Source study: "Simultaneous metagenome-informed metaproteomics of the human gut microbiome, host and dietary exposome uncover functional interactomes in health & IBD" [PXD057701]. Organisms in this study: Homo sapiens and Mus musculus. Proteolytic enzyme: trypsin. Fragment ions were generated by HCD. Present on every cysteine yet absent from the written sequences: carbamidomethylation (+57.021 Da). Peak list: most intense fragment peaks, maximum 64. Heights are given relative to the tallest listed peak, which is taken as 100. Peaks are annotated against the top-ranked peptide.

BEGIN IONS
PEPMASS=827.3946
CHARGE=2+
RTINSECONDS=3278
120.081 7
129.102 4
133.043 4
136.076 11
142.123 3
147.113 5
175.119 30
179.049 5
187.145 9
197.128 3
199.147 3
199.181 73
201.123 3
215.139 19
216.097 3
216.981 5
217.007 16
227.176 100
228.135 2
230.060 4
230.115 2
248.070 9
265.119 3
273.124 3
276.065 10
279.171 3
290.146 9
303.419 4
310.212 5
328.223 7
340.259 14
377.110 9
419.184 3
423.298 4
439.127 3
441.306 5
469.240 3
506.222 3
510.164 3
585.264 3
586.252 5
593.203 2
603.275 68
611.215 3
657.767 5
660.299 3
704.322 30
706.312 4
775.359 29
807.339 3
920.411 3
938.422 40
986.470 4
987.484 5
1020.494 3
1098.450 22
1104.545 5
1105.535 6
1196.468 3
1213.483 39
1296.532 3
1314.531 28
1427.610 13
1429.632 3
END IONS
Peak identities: 227.176 (b2), 199.181 (a2), 603.275 (y5), 938.422 (y8), 1213.483 (y10), 704.322 (y6), 175.119 (y1), 775.359 (y7), 1314.531 (y11), 1098.450 (y9), 215.139 (int(LT)), 340.259 (b3), 1427.610 (y12), 136.076 (Y immonium), 276.065 (int(N[Deamidated]C)), 377.110 (int(TN[Deamidated]C)), 290.146 (y2), 248.070 (int(N[Deamidated]C-CO)), 187.145 (int(LT-CO)), 328.223 (int(LLT)), 586.252 (y5-NH3), 441.306 (b4), 657.767 (y11²⁺), 310.212 (int(LLT-H2O)), 133.043 (C(cam) immonium), 423.298 (b4-H2O), 510.164 (int(N[Deamidated]CYA)), 197.128 (int(LT-H2O)), 506.222 (y4), 439.127 (int(N[Deamidated]CY)), 920.411 (y8-H2O), 585.264 (y5-H2O)
Match: LLLTN[Deamidated]CYATPSEDR
ID confidence: high, 99%
Alternatives: n/a
Mods: deamidation on N5
Calculated mass: 1652.7716 Da
Precursor mass error: +1.8 ppm
Bonds covered: 11 of 13
Species: Mus musculus
Observed mass: 1652.775 Da
Order not fixed by the main ion series: S11-E12